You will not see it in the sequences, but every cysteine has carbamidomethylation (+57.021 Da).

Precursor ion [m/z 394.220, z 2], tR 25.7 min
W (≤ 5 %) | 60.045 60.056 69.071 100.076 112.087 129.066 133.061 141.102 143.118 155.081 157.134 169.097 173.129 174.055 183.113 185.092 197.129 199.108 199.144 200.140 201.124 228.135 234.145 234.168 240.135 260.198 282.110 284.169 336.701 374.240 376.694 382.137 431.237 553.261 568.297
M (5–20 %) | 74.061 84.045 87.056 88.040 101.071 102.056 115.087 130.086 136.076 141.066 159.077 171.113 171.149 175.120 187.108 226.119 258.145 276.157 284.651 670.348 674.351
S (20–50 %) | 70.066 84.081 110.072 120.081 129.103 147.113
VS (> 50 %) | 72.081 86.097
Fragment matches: {"86.097": "imm. L/I", "147.113": "y1", "84.081": "imm. K-NH3", "129.103": "y1-H2O", "130.086": "y1-NH3", "674.351": "y7", "88.040": "imm. D", "171.113": "b2", "87.056": "imm. N", "260.198": "y2", "143.118": "a2", "228.135": "b3", "374.240": "y3", "200.140": "a3"}
Plausible peptides: {"IGGADNLK": 0.99}
Elemental formula: C33H58N10O12
From protein: Dynein heavy chain, cytoplasmic (dhc-1, Q19020)
Taxon: Caenorhabditis elegans
Measured neutral mass: 786.425 Da

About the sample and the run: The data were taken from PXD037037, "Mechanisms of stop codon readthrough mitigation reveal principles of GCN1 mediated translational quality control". Species in the dataset: Caenorhabditis elegans and Homo sapiens. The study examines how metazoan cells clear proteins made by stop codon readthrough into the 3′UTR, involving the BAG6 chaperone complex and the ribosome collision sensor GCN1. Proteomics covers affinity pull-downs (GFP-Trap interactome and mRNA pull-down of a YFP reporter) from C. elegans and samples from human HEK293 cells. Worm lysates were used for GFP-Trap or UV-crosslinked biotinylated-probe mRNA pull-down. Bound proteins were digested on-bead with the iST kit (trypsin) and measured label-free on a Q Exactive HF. The sample was digested using trypsin. Acquired on Q Exactive HF with HCD.